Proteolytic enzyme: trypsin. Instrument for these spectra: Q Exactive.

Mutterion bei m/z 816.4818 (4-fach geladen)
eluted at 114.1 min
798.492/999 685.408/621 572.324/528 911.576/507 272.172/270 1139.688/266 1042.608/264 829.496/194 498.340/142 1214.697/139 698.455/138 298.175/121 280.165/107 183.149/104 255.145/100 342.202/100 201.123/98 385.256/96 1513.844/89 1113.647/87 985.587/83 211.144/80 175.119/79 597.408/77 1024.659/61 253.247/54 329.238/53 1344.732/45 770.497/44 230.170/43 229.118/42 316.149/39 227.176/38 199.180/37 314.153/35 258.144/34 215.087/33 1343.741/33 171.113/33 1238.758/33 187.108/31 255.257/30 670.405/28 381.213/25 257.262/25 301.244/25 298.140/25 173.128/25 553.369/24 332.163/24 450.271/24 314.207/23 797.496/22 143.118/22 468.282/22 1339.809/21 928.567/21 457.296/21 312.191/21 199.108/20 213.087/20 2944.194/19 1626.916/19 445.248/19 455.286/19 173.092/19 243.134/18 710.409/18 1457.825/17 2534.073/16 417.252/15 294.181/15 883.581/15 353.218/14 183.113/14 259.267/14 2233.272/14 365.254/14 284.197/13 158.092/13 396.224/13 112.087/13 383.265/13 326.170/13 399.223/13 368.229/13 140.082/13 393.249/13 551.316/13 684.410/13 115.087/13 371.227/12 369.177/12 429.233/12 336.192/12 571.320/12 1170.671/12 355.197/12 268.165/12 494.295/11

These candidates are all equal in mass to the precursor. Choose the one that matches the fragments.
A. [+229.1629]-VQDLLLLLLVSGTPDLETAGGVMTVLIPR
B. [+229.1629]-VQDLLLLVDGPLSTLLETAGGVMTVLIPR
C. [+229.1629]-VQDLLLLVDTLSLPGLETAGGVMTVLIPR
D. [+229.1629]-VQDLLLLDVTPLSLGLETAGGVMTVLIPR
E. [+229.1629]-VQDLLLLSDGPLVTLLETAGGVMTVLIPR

D
For the b and y ions, the match counts are 20 for A, 21 for B, 23 for C, 25 for D and 20 for E.

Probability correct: 99%
Assignments: 798.492 -> b_5 | 685.408 -> b_4 | 572.324 -> b_3 | 911.576 -> b_6 | 272.172 -> y_2 | 1139.688 -> b_8 | 1042.608 -> y_10 | 829.496 -> y_7 | 498.340 -> y_4 | 1214.697 -> y_12 | 698.455 -> y_6 | 298.175 -> int VTP | 280.165 -> int VTP-H2O | 183.149 -> int PL-CO | 255.145 -> y_2-NH3 | 342.202 -> int DLL | 201.123 -> int VT | 385.256 -> y_3 | 1513.844 -> y_15 | 1113.647 -> y_11 | 985.587 -> y_9 | 211.144 -> int PL | 175.119 -> y_1 | 597.408 -> y_5 | 1024.659 -> b_7 | 329.238 -> b_1 | 770.497 -> a_5 | 230.170 -> intact tag | 229.118 -> int DL | 316.149 -> int DVT | 227.176 -> int LL | 199.180 -> int LL-CO | 314.153 -> int VMT-H2O | 258.144 -> int SLG | 1343.741 -> y_13 | 171.113 -> int LG | 1238.758 -> b_9 | 301.244 -> a_1 | 298.140 -> int DVT-H2O | 173.128 -> int VT-CO | 332.163 -> int VMT | 314.207 -> int LSL | 143.118 -> int LG-CO | 468.282 -> int PLSLG | 1339.809 -> b_10 | 928.567 -> y_8 | 457.296 -> b_2 | 312.191 -> int TPL | 199.108 -> int TP | 1626.916 -> y_16 | 445.248 -> int MTVL | 455.286 -> int DLLL | 173.092 -> int TA | 243.134 -> int LE | 294.181 -> int TPL-H2O | 883.581 -> a_6 | 183.113 -> int VT-H2O | 284.197 -> int LGL | 158.092 -> y_1-NH3 | 112.087 -> imm(R-NH3) | 399.223 -> int TPLS | 368.229 -> y_3-NH3 | 371.227 -> int LSLG | 429.233 -> int LDVT